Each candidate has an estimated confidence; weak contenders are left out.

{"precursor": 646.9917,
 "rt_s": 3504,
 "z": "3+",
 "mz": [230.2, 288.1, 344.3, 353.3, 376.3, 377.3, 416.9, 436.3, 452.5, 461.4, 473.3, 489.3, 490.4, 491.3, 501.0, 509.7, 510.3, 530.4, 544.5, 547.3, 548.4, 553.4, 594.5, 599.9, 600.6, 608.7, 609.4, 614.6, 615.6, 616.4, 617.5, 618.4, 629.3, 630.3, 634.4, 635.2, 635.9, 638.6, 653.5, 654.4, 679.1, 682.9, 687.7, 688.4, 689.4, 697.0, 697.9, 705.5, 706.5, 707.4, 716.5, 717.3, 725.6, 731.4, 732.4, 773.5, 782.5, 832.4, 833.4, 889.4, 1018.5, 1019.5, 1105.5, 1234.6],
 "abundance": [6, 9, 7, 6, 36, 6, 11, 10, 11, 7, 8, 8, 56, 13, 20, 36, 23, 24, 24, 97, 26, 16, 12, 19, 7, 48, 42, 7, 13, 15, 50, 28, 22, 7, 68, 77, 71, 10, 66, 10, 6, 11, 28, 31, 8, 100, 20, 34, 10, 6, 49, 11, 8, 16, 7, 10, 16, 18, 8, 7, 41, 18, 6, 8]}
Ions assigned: 376.3 (y(1) +K[+229.1629]) | 490.4 (y(2) +N) | 547.3 (y(3) +G) | 634.4 (y(4) +S) | 705.5 (y(5) +A) | 353.3 (y(5)++) | 489.3 (b(2) +[+229.1629]-QM) | 731.4 (b(4) +QN) | 832.4 (b(5) +T) | 416.9 (b(5)++) | 889.4 (b(6) +G) | 1018.5 (b(7) +E) | 509.7 (b(7)++) | 1105.5 (b(8) +S) | 553.4 (b(8)++) | 1234.6 (b(9) +E) | 653.5 (b(10)++ +A) | 697.0 (b(11)++ +S) | 725.6 (b(12)++ +G) | 473.3 (y(2)-NH3) | 530.4 (y(3)-NH3) | 616.4 (y(4)-H2O) | 452.5 (y(7)-H2O++) | 501.0 (b(7)-H2O++) | 544.5 (b(8)-H2O++) | 608.7 (b(9)-H2O++) | 716.5 (b(12)-H2O++) | 773.5 (b(13)-H2O++) | 782.5 (b(13)++ or y(13)-H2O++) | 377.3 (y(1) M+1) | 491.3 (y(2) M+1) | 548.4 (y(3) M+1) | 706.5 (y(5) M+1) | 732.4 (b(4) M+1) | 833.4 (b(5) M+1) | 1019.5 (b(7) M+1)
Best match: [+229.1629]-QMQNTGESEASGNK[+229.1629]
Confidence: 99%
Molecular formula: C72[13C]8H133N21[15N]2O30S; Monoisotopic mass: 1937.9518 Da; Explained intensity: 63%; Backbone bonds with an ion: 11 of 13; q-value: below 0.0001; Protein's organism: Homo sapiens; Measured neutral mass: 1937.953 Da; Order taken from the database: Q1-M2, Q3-N4

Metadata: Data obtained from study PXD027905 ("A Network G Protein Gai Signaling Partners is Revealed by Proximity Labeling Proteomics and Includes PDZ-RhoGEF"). The sample was sourced from Homo sapiens. Digestion was done with trypsin. Measured on Orbitrap Fusion (CID). Expect fragment mass errors of up to 0.5 m/z.